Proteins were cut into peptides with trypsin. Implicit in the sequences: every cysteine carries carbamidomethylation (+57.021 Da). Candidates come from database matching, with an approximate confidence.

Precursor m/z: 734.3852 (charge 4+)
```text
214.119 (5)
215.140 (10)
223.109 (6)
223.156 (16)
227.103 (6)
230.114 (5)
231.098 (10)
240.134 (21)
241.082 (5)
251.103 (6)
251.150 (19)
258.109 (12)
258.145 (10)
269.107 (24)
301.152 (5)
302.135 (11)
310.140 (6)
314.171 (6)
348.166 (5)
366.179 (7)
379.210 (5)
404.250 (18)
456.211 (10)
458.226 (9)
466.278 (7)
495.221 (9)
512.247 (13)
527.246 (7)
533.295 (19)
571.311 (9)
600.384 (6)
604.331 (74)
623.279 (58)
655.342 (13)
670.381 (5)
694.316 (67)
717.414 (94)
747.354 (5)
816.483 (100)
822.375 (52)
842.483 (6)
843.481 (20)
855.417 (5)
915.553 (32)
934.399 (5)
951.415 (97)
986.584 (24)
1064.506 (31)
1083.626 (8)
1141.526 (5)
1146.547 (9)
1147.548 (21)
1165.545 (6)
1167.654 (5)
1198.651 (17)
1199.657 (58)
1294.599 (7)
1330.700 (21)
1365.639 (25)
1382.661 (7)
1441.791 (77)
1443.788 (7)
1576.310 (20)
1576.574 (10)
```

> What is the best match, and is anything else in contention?
HLDEQAQELTEAKPETQAVVIAEKEK
Posterior probability: 0.99

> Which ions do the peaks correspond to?
215.14	int LT
223.16	a2
227.10	int PE
230.11	int TQ
231.10	int TE
251.15	b2
258.11	int EQ
258.15	y2-H2O
301.15	int TQA
302.14	int TEA
314.17	int IAE
348.17	b3-H2O
366.18	b3
404.25	y3
456.21	int PETQ
458.23	int AEKE
495.22	b4
527.25	int PETQA
533.30	y4
604.33	y5
623.28	b5
694.32	b6
717.41	y6
816.48	y7
822.38	b7
915.55	y8
934.40	b8-NH3
951.42	b8
986.58	y9
1064.51	b9
1147.55	b10-H2O
1165.55	b10
1294.60	b11
1365.64	b12
1441.79	y13

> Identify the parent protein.
Spectrin beta chain (A0A3Q0KNV9), residues 1019 to 1044.

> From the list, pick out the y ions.
y3, y4, y5, y6, y7, y8, y9 and y13.

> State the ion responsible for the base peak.
m/z 816.483 = y7; the last 7 residues (VIAEKEK), charge 1+.